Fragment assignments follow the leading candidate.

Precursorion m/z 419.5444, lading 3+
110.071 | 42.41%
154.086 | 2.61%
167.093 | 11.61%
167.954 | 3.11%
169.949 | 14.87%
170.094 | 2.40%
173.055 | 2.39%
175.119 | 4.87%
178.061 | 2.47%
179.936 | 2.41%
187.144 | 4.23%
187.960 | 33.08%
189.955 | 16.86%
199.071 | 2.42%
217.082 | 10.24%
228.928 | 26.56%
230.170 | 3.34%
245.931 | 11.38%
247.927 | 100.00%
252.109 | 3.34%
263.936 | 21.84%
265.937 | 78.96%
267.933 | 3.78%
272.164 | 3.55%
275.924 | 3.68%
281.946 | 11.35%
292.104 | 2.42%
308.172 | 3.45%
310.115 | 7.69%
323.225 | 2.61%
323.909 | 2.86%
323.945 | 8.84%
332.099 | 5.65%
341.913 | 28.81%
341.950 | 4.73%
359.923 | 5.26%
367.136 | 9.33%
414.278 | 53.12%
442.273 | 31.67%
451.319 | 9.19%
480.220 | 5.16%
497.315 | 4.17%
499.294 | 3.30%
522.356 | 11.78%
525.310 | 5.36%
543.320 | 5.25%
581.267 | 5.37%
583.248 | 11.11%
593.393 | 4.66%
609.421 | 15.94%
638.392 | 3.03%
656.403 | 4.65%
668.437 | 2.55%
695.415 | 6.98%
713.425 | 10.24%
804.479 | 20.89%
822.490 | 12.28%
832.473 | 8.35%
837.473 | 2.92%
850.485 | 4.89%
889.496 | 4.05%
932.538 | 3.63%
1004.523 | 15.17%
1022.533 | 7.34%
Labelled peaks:
| m/z | ion |
|---|---|
| 110.071 | H immonium |
| 217.082 | y(2)-H2O |
| 252.109 | internal-GHG |
| 272.164 | b(2)++ |
| 308.172 | internal-LGH |
| 310.115 | internal-HGD |
| 367.136 | internal-GHGD |
| 414.278 | a(1) |
| 442.273 | b(1) |
| 525.310 | b(2)-H2O |
| 543.320 | b(2) |
| 638.392 | b(3)-H2O |
| 656.403 | b(3) |
| 695.415 | b(4)-H2O |
| 713.425 | b(4) |
| 822.490 | a(5) |
| 832.473 | b(5)-H2O |
| 850.485 | b(5) |
| 889.496 | b(6)-H2O |
| 1004.523 | b(7)-H2O |
| 1022.533 | b(7) |
Rank 1: [+304.2071]-HTLGHGDES
Estimated probability: 99%
Elemental formula: C46[13C]7H82N14[15N]2O19
Theoretical neutral mass: 1255.6118 Da
Cleavages seen: 6 of 8
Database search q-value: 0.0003
From protein: Ferritin heavy chain (Fth1, P09528)
Position in protein: 174-182
Species: Mus musculus
Neutral mass: 1255.611 Da
Stretches of unproven order: G6-D7, E8-S9

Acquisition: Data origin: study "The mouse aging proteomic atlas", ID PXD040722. The sample under study is from Mus musculus. Conditions of this sample: strain: C57BL/6J; genotype: wild type; mixed in run: ages 6, 15, 24 and 30 months. The digesting enzyme was trypsin. Instrument for these spectra: Orbitrap Fusion Lumos.